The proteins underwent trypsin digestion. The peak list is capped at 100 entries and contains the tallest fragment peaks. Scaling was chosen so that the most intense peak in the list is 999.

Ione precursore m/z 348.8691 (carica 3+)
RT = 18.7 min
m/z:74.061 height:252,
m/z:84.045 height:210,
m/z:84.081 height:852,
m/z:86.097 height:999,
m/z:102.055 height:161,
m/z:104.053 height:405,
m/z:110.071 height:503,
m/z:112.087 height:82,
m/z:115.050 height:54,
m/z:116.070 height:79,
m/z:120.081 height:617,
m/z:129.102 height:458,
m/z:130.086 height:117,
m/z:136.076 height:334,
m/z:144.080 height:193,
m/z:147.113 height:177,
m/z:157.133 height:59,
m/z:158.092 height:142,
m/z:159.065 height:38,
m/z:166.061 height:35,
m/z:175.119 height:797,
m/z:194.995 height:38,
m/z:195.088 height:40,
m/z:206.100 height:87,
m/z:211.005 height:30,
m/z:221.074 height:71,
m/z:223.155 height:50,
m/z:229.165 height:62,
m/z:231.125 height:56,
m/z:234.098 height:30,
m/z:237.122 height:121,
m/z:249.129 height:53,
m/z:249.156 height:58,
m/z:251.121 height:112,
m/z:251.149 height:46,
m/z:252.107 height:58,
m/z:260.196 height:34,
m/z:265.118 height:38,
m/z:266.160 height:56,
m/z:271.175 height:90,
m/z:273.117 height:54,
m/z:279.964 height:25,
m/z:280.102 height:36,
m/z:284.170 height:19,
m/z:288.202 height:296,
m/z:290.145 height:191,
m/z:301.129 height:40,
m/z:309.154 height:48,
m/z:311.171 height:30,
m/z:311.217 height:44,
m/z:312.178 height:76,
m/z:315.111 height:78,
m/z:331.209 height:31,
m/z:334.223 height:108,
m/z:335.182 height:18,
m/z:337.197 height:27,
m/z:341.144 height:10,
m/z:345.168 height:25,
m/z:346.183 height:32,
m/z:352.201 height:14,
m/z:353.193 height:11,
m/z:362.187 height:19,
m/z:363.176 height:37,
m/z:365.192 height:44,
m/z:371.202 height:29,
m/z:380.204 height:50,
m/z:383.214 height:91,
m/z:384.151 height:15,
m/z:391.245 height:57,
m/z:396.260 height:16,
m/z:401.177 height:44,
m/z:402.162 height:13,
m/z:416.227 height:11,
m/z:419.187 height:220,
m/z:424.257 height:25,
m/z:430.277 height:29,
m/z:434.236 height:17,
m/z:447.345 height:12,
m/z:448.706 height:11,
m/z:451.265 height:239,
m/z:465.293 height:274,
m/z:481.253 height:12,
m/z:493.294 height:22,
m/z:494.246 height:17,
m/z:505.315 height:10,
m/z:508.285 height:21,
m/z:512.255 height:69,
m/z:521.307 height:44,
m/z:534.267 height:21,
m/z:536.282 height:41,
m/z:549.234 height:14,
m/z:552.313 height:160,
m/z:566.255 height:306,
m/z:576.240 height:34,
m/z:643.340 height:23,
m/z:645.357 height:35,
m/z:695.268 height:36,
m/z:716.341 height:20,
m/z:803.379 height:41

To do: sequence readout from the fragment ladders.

Neutral precursor mass: 1043.585 Da, from m/z 348.8691 at charge 3+.

Reading from the C-terminal end, the y series starts at water plus a proton (19.018):
y1 175.119: +156.101 = R
y2 288.202: +113.083 = L/I
y3 451.265: +163.063 = Y
y4 552.313: +101.048 = T
MH+ minus the last y ion: 492.28 = an unread stretch

Stepping through the b ions from the N-terminus, beginning from a proton (1.007):
b2 266.160: +265.153 = possibly H + K (order not shown)
b 380.204: +114.044 = possibly N, or G + G

Joining the ladders at b 380.204 and y 552.313: 113.08 = L/I

That gives <gap 265.153><gap 114.044>LTYLR; these steps do not settle the rest. Any L could be I.

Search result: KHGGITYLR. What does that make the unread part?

265.153 Da is KH, whose residues add up to 265.154.
114.044 Da is GG, whose residues add up to 114.043.
The peptide's calculated mass is 1043.588 Da.

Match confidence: 99%
Fragment assignments: Imm-L/I (86.097) | Imm-K-NH3 (84.081) | y1 (175.119) | Imm-H (110.071) | Imm-Y (136.076) | y2 (288.202) | Imm-T (74.061) | y3 (451.265) | y4 (552.313) | y1-NH3 (158.092) | y2-NH3 (271.175) | Imm-R-NH3 (112.087) | internal HGG (252.107) | b2 (266.160) | b4 (380.204) | internal HGGI (365.192) | b4-NH3 (363.176) | y3-NH3 (434.236)
Probable second peptide in the scan: KLSGFEAHR [z=3] - y2 (312.178) | y3 (383.214) | y4 (512.255) | y6 (716.341) | y7 (803.379)